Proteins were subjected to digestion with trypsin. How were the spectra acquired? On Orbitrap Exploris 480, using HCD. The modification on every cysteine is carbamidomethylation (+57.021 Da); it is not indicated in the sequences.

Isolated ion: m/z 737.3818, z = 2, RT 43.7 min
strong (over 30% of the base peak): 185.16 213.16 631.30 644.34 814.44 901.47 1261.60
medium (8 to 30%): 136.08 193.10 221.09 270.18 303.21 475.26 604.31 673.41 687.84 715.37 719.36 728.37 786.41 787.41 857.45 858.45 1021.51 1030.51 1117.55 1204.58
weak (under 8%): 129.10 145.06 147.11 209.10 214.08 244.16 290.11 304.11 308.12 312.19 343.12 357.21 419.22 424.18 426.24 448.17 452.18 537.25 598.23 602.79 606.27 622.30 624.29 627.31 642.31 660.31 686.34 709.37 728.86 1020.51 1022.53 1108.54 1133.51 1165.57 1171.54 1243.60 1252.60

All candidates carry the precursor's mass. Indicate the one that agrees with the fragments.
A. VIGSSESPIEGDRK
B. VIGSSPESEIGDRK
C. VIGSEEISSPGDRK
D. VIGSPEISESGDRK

VIGSSESPIEGDRK, labeled A. Ion types: b and y; matched: 18 for A, 14 for B, 14 for C and 14 for D.

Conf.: 99%
Fragment annotation: y1-18 129.10, int. GS 145.06, y1 147.11, a2 185.16, b2 213.16, b3 270.18, y2 303.21, int. SSE 304.11, b4 357.21, b5-18 426.24, y4 475.26, y11^2+ 602.79, y5 604.31, y12-18^2+ 622.30, y12^2+ 631.30, b7-18 642.31, b7 660.31, y13^2+ 687.84, precursor-18^2+ 728.37, precursor-17^2+ 728.86, y7 814.44, y8 901.47, y9 1030.51, y10 1117.55, b12 1171.54, y11 1204.58, y12-18 1243.60, y12 1261.60
Probably co-isolated: GYSGSYAAAPQGTNK/2 at m/z 736.34, with b2 221.09, b3 308.12, y4 419.22, b5 452.18, y6 644.34, y7 715.37, y8 786.41, y9 857.45, y10 1020.51